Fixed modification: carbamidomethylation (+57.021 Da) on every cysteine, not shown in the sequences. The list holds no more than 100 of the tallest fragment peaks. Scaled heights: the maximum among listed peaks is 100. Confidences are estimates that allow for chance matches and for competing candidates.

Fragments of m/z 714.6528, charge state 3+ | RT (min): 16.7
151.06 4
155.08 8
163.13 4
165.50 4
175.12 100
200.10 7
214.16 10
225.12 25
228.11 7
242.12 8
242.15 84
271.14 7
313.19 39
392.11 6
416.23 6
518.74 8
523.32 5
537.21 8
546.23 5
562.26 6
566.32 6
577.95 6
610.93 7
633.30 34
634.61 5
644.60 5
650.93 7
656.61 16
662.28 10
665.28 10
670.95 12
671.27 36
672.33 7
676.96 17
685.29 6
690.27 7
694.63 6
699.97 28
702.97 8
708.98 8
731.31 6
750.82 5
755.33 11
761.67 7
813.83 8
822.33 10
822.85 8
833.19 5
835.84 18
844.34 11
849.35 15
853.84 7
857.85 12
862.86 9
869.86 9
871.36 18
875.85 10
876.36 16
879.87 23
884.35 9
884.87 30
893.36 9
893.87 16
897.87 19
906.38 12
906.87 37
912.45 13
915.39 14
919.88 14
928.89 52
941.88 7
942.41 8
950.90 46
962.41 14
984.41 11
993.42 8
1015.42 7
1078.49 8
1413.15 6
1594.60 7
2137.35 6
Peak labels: no assignments
ID: no confident match
Measured neutral mass: 2140.937 Da

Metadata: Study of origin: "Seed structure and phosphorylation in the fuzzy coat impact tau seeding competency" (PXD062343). The origin of the sample is Homo sapiens. The sample: treatment: GSK3 beta kinase. Proteins were subjected to digestion with trypsin. The fragmentation method was HCD, and the measurements were made on Orbitrap Exploris 480.